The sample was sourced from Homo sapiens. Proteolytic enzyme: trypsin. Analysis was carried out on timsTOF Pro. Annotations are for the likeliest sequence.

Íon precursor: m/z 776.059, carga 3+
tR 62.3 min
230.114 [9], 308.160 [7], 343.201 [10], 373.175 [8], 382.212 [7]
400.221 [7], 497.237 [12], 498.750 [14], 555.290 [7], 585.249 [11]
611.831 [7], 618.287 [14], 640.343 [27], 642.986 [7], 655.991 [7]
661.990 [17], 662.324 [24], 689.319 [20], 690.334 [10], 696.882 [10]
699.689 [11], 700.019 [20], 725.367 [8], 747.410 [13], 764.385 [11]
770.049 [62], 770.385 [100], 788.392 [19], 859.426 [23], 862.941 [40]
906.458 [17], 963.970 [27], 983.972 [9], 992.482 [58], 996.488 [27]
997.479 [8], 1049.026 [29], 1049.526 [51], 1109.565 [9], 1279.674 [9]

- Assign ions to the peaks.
  b_2 230.11
b_3 343.20
y_3-NH3 373.18
b_4-H2O 382.21
b_4 400.22
b_5-H2O 497.24
y_9++ 498.75
y_10++ 555.29
b_6-NH3 585.25
y_11++ 611.83
y_5 618.29
y_12++ 640.34
y_19+++ 661.99
y_19+++ isotope 662.32
y_6 689.32
y_13++ 696.88
y_20+++ 699.69
y_20+++ isotope 700.02
b_14-H2O++ 725.37
y_14++ 747.41
precursor-H2O+++ 770.05
precursor-NH3+++ 770.39
y_7 788.39
y_8 859.43
y_16++ 862.94
y_17++ 906.46
y_18++ 963.97
y_19-NH3++ 983.97
y_19++ 992.48
y_9 996.49
y_20++ 1049.03
y_20++ isotope 1049.53
y_10 1109.57
y_12 1279.67

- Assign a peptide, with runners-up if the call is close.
  1. QTIGN(+0.98)SC(+71.04)GTIGLIHAVANNQDK, probability 99%